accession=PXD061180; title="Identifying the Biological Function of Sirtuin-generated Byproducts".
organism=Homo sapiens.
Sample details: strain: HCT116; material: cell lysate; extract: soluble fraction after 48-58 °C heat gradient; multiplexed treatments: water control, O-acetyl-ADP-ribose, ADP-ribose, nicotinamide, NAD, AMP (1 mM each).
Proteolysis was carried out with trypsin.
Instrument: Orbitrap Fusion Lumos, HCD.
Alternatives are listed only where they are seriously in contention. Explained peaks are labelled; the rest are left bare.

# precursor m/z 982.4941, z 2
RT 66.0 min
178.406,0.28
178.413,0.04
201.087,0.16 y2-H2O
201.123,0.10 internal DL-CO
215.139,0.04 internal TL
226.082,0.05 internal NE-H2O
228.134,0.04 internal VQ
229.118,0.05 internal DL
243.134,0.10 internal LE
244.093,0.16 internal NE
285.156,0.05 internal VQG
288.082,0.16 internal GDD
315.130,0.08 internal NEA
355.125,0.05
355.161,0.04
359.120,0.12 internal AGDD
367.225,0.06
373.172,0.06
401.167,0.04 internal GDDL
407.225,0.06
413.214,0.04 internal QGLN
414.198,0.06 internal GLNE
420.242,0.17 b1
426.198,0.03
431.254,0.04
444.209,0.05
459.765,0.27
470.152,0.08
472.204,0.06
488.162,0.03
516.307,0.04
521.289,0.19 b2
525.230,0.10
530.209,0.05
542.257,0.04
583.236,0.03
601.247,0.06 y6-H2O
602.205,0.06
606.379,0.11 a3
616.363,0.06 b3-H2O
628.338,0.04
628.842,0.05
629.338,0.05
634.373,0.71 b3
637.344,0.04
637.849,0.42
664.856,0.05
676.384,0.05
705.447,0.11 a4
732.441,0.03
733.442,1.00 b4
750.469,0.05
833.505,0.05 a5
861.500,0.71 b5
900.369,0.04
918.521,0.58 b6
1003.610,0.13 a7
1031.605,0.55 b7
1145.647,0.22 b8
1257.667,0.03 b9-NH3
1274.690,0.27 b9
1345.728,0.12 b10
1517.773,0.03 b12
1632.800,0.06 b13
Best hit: [TMTpro]-DTLVQGLNEAGDDLEA
Confidence in the match: confident, 99%
Other possibilities: -
Modifications: a TMTpro tag on the N-terminus
Chemical formula: C76[13C]7H135N19[15N]2O33
Explained intensity: 74%
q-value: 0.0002
From protein: eIF5-mimic protein 1 (BZW2, Q9Y6E2)
Residues: 32-47
Species: Homo sapiens
Residues whose order the peaks leave open: G11-D12, L14-A16